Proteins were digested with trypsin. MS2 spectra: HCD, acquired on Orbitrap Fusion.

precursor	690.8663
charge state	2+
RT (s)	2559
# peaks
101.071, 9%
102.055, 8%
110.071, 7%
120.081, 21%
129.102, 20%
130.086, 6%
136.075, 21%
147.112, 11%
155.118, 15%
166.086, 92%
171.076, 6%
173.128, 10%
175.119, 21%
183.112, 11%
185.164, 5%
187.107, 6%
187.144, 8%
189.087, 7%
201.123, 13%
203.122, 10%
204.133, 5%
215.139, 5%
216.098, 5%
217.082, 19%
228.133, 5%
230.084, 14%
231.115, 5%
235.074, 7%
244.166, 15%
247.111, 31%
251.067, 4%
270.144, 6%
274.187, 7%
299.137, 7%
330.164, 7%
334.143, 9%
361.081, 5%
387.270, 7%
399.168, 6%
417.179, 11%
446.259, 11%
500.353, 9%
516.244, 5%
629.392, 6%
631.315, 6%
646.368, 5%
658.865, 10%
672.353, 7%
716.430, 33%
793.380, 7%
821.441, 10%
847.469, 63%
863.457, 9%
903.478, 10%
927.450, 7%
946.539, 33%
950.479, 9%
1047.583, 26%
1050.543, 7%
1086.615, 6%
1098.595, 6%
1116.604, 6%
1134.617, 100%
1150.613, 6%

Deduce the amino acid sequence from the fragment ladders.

Precursor at m/z 690.8663 and 2+, hence neutral mass 1379.718 Da.

y ions read from the C-terminal end; the starting point is water plus a proton (19.018):
y1 175.119: +156.101 = R
y2 274.187: +99.068 = V
y3 387.270: +113.083 = L/I
y4 500.353: +113.083 = L/I
y5 629.392: +129.039 = E
y6 716.430: +87.038 = S
y7 847.469: +131.039 = M
y8 946.539: +99.070 = V
y9 1047.583: +101.044 = T
y10 1134.617: +87.034 = S
From the end of the y ladder to the whole peptide (MH+): 246.11 = perhaps M(+15.99) + V (order unknown)

b ladder as read from the N-terminus, with a proton (1.007) as the base:
b2 247.111: +246.104 = perhaps M(+15.99) + V (order unknown)
b3 334.143: +87.032 = S

Combined: <gap 246.104>STVMSELLVR. These steps give only the mass of each gap. Each L may be isoleucine.

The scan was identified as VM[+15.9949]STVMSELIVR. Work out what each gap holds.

246.104 Da is VM[+15.9949], whose residues add up to 246.104.
Peptide mass: 1379.715 Da (calculated).

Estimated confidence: high, 99%
Annotated peaks:
102.055,Imm-E
171.076,internal ST-H2O
173.128,internal TV-CO
175.119,y1
183.112,b2-CH4SO
189.087,internal ST
201.123,internal TV
203.122,internal VM-CO
217.082,internal SE
231.115,internal VM
235.074,internal M[+15.9949]S
247.111,b2
270.144,b3-CH4SO
274.187,y2
330.164,internal SEL
334.143,b3
387.270,y3
417.179,b4-H2O
500.353,y4
516.244,b5-H2O
629.392,y5
658.865,precursor-CH4SO++
716.430,y6
847.469,y7
946.539,y8
1047.583,y9
1116.604,y10-H2O
1134.617,y10